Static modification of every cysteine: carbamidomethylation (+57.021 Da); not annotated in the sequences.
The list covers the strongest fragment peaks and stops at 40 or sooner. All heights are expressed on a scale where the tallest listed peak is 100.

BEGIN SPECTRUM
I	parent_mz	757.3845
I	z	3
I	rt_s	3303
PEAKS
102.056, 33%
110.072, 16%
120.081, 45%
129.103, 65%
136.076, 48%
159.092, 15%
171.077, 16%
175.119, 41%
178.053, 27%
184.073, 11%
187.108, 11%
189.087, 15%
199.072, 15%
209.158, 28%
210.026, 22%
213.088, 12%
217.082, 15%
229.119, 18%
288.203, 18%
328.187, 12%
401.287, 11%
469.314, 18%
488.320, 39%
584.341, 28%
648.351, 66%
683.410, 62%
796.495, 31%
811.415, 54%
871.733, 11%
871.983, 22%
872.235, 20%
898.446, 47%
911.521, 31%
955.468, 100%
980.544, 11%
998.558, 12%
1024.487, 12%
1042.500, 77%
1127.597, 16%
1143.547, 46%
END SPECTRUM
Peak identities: E immonium at 102.056; Y immonium at 136.076; internal TS-H2O at 171.077; y1 at 175.119; internal TS at 189.087; internal SE-H2O at 199.072; internal SE at 217.082; internal LD at 229.119; y2 at 288.203; internal LDV at 328.187; y3 at 401.287; b4 at 469.314; y4 at 488.320; b5 at 584.341; y5 at 648.351; b6 at 683.410; b7 at 796.495; y6 at 811.415; y7 at 898.446; b8 at 911.521; y8 at 955.468; b9-H2O at 980.544; b9 at 998.558; y9-H2O at 1024.487; y9 at 1042.500; b10 at 1127.597; y10 at 1143.547
Peptide: KNLLDVIDSETSGSYCSLLR - firm, 99%
Modified residues: only the fixed ones
Intensity explained: 75%
Bond coverage: 16 of 19
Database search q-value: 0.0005
Cleavage: one end was not made by the enzyme
Residues whose order the peaks leave open: K1-L4

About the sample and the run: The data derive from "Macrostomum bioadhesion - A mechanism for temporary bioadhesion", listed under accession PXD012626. The sample derives from Macrostomum lignano. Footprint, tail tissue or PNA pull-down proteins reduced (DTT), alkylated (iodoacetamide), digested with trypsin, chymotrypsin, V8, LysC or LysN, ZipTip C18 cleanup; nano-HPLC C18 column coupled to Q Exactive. Digestion enzyme: Lys-N. The measurements used Q Exactive as the mass spectrometer and HCD for fragmentation.